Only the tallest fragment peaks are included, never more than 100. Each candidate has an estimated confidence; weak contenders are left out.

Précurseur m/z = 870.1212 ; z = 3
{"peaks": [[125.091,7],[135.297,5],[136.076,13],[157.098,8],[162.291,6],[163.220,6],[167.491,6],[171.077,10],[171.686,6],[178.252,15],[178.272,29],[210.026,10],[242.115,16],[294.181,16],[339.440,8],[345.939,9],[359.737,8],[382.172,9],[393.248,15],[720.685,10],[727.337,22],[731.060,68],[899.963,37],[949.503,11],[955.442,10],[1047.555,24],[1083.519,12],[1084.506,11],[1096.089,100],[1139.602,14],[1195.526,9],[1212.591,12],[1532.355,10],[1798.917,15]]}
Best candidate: TSAASPPVVPSAEQSRPIVEEELSK (uncertain, 60%)
Observed mass: 2607.342 Da
Peak annotations:
1798.917 → y16
899.963 → y16++
949.503 → y17++
1047.555 → y19++
1096.089 → y20++
1139.602 → y21++
171.077 → b2-H2O
242.115 → b3-H2O
294.181 → int PPV
393.248 → int PPVV

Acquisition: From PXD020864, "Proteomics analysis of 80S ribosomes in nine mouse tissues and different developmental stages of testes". Sample: Mus musculus. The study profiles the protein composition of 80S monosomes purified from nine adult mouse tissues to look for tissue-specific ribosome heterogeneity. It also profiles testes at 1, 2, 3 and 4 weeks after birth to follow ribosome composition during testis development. 80S monosomes isolated; proteins extracted in urea buffer, trypsin digested, desalted on tC18 Sep-Pak; nanoLC (Easy-nLC 1200, PepMap C18 trap and 25 cm analytical column) coupled to Orbitrap Fusion Lumos. Sample conditions: material: testis; time: adult; extract: 80S ribosome (monosome) proteins. Proteins were subjected to digestion with trypsin. For these measurements the instrument was Orbitrap Fusion Lumos and fragmentation was done by HCD.